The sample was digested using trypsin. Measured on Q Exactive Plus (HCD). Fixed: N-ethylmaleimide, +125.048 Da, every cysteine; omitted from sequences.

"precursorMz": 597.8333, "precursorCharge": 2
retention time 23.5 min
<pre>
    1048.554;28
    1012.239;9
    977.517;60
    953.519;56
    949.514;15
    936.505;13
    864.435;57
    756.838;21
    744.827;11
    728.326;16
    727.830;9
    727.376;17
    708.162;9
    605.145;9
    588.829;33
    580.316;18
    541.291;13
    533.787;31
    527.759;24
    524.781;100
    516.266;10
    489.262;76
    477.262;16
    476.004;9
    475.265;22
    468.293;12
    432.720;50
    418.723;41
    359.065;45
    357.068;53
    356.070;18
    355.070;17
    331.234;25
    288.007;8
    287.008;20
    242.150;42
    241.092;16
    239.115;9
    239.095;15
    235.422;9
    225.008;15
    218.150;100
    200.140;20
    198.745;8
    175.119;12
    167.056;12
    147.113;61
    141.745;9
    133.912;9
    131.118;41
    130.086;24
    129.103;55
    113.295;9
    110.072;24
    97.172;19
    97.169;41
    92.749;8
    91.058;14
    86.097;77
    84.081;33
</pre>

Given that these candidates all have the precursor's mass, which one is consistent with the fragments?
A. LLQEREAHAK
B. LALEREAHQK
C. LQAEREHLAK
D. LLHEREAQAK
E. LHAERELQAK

Answer C: LQAEREHLAK. Match counts for b and y ions: 7 for A, 4 for B, 15 for C, 7 for D and 7 for E.

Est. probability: 99%
Fragment ions: y1 = 147.11; y2 = 218.15; y3 = 331.23; y4 = 468.29; y8 = 953.52; y8++ = 477.26; y9++ = 541.29; b2 = 242.15; b6 = 727.38; b7 = 864.44; b7++ = 432.72; b8 = 977.52; b8++ = 489.26; b9 = 1048.55; b9++ = 524.78; y1-H2O = 129.10; y1-NH3 = 130.09; y2-H2O = 200.14; b5-H2O = 580.32; b9-NH3++ = 516.27; parent-H2O++ = 588.83; imm K-NH3 = 84.08; imm L/I = 86.10; imm H = 110.07